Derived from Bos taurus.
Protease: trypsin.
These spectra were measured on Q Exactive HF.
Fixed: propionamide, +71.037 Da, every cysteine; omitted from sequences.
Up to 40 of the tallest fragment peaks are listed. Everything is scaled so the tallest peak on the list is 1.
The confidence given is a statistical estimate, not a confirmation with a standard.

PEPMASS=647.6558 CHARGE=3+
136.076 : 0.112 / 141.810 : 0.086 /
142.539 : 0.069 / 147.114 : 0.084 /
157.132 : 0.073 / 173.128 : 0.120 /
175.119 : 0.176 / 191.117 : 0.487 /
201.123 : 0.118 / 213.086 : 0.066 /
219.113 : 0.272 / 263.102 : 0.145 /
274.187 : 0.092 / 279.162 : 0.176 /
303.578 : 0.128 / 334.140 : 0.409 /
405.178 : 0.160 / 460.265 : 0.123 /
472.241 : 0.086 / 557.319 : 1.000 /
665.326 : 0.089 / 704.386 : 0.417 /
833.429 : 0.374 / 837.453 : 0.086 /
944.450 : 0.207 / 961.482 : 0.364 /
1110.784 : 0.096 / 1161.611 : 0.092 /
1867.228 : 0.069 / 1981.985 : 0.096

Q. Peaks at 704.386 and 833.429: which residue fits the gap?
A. gap=129.043; residue=glutamate (E); residue mass=129.043

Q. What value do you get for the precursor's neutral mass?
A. M = (m/z − 1.00728) × 3 = 1939.946 Da.

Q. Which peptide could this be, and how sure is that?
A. AFDAFLDSLQEFPWVR
Confidence: very high, 99%
Competing matches: n/a

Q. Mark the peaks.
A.
- internal SL-CO, 173.128
- y1, 175.119
- a2, 191.117
- internal SL, 201.123
- b2, 219.113
- internal FD, 263.102
- y2, 274.187
- y4²⁺, 279.162
- b3, 334.140
- b4, 405.178
- y3, 460.265
- y7-H2O²⁺, 472.241
- y4, 557.319
- b6, 665.326
- y5, 704.386
- y6, 833.429
- y7-NH3, 944.450
- y7, 961.482
- y9, 1161.611

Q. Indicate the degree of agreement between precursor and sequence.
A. m/z (calc) = 647.6562; error = -0.7 ppm.

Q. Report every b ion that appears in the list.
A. b2, b3, b4 and b6.

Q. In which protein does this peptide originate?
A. CRADD protein (CRADD, Q0II52), residues 68 to 83; the same sequence is also encoded elsewhere (other genes: 1).